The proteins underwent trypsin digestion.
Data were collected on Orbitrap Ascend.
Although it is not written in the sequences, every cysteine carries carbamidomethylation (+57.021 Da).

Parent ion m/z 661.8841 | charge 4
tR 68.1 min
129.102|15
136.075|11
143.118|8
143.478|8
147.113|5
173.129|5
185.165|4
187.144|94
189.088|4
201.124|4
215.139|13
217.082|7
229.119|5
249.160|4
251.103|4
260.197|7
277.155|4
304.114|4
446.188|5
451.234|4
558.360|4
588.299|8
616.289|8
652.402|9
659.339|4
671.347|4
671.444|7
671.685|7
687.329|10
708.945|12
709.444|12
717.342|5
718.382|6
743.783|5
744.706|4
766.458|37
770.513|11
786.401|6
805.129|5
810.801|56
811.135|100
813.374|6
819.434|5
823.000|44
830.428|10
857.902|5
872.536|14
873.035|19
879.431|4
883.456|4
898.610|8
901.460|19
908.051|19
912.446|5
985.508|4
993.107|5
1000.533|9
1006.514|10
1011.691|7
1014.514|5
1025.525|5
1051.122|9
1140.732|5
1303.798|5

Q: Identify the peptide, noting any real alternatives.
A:
  TISDKDGIAVIDLYELKVLNALLK	0.99

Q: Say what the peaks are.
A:
  147.113 y1
  260.197 y2
  187.144 y3^2
  558.360 y5
  671.444 y6
  770.513 y7
  898.610 y8
  1011.691 y9
  1140.732 y10
  1303.798 y11
  652.402 y11^2
  708.945 y12^2
  766.458 y13^2
  823.000 y14^2
  872.536 y15^2
  908.051 y16^2
  993.107 y18^2
  810.801 y22^3
  215.139 b2
  717.342 b7
  830.428 b8
  901.460 b9
  451.234 b9^2
  1000.533 b10
  129.102 y1-18
  883.456 b9-18
  173.129 internal IS-28
  201.124 internal IS
  229.119 internal ID
  249.160 internal LY-28
  277.155 internal LY
  446.188 internal SDKD
  136.075 Y immonium
  709.444 y12^2 iso1
  811.135 y22^3 iso1
  873.035 y15^2 iso1

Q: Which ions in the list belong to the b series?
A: b2, b7, b8, b9 and b10.

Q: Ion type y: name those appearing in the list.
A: y1, y2, y3, y5, y6, y7, y8, y9, y10, y11, y12, y13, y14, y15, y16, y18 and y22.

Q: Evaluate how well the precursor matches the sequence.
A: The calculated value is m/z 661.8847, and the resulting error is -1.0 ppm.

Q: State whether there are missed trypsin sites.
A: Uncut after K5 and K17; total 2.